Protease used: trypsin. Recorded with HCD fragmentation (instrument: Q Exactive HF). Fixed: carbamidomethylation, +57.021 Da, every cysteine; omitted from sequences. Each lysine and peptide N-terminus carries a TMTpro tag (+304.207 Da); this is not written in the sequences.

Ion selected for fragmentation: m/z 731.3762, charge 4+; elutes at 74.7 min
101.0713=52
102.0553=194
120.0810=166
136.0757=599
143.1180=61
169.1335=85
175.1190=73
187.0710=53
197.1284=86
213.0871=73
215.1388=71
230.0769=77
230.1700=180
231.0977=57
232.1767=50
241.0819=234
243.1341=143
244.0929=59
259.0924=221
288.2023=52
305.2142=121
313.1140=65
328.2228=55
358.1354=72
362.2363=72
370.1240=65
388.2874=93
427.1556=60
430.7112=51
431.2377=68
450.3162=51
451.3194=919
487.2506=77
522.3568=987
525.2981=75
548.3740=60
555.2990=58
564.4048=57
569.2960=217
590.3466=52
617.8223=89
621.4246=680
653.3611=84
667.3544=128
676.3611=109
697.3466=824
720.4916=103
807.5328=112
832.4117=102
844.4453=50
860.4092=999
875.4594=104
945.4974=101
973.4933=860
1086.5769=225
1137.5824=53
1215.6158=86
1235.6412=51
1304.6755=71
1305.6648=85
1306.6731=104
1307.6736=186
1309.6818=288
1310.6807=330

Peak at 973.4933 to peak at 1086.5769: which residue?
The interval measures 113.0836 and matches leucine or isoleucine (L/I), residue mass 113.0841.

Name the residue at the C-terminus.
K (lysine).

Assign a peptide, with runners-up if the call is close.
GYGDYLIEEEEGVNDQSVVAK
Conf.: firm

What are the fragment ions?
451.32 y1 +K | 522.36 y2 +A | 621.42 y3 +V | 720.49 y4 +V | 362.24 b1 +G | 525.30 b2 +Y | 697.35 b4 +GD | 860.41 b5 +Y | 973.49 b6 +L | 1086.58 b7 +I | 1215.62 b8 +E | 832.41 a5 | 945.50 a6 | 187.07 internal EG | 215.14 internal IE-CO | 230.08 internal ND | 231.10 internal EE-CO | 241.08 internal EE-H2O | 243.13 internal IE | 244.09 internal DQ | 259.09 internal EE | 358.14 internal NDQ | 101.07 Q immonium | 102.06 E immonium | 136.08 Y immonium | 305.21 cleaved tag

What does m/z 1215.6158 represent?
The identity of the m/z 1215.6158 peak is b8: the first 8 residues (GYGDYLIE), charge 1+.

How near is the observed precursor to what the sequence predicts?
The calculated m/z equals 731.3771; accordingly, the error equals -1.2 ppm.

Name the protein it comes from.
Pyrophosphate-energized vacuolar membrane proton pump 1 (AVP1, P31414), residues 57 to 77; the same sequence is also encoded elsewhere (other genes: 1).